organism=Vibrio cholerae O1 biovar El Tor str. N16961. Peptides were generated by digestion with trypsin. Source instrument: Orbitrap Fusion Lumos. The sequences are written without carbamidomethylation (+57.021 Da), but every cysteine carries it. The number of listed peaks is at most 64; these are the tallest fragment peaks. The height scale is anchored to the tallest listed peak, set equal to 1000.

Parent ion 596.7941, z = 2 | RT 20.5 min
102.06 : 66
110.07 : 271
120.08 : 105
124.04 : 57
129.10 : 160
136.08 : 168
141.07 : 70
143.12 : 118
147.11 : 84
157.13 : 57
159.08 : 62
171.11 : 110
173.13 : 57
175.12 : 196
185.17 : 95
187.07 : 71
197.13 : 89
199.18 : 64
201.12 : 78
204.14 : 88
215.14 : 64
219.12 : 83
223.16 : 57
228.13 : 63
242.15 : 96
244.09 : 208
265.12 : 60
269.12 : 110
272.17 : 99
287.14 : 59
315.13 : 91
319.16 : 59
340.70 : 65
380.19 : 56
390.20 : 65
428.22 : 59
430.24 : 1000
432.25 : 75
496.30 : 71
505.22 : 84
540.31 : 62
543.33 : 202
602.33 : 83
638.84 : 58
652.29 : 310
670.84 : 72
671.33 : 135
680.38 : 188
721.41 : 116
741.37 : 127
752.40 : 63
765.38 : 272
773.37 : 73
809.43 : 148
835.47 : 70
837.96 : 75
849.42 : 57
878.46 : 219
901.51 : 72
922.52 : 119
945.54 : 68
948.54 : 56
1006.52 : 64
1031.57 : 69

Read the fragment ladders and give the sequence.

Precursor: m/z 596.7941; charge: 2+; neutral mass: 1191.574 Da.

The y-ion series, read from the C-terminus, with a start of 19.018 (water plus a proton):
y1 147.11: +128.09 = K
y2 204.14: +57.03 = G
y3 319.16: +115.02 = D
y4 390.20: +71.04 = A
y5 505.22: +115.02 = D
y6 652.29: +147.07 = F
y7 765.38: +113.09 = L/I
y8 878.46: +113.08 = L/I
y 1006.52: +128.06 = a gap that fits Q, or A + G (order open)
Delta (MH+ - last y): 186.06 = a gap that fits W, or A + D, or E + G (order open)

Take a proton (1.007) as the start and read the b series from the N-terminus:
b 187.07: +186.06 = a gap that fits W, or A + D, or E + G (order open)
b 244.09: +57.02 = G
b 315.13: +71.04 = A
b 428.22: +113.09 = L/I

So far the sequence reads [gap 186.06]GALLFDADGK, with masses in place of the unread parts. Mass does not tell L from I, so L stands for either.

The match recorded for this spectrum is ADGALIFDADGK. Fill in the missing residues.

Gap 186.06 -> AD (186.064)
Its calculated mass is 1191.577 Da, and the precursor gives 1191.574.

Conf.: 99%
Interpreted peaks: 120.08 (F immonium); 129.10 (y1-H2O); 147.11 (y1); 159.08 (a2); 187.07 (b2); 204.14 (y2); 244.09 (b3); 287.14 (a4); 315.13 (b4); 319.16 (y3); 390.20 (y4); 428.22 (b5); 505.22 (y5); 652.29 (y6); 765.38 (y7); 878.46 (y8); 1006.52 (y10)
Probable second peptide in the scan: AGLGM[+15.9949]M[+15.9949]DGVLEHIPSAR, charge 3, m/z 595.96; its peaks: 175.12 (y1); 242.15 (b3); 430.24 (y4); 543.33 (y5); 680.38 (y6); 809.43 (y7); 922.52 (y8)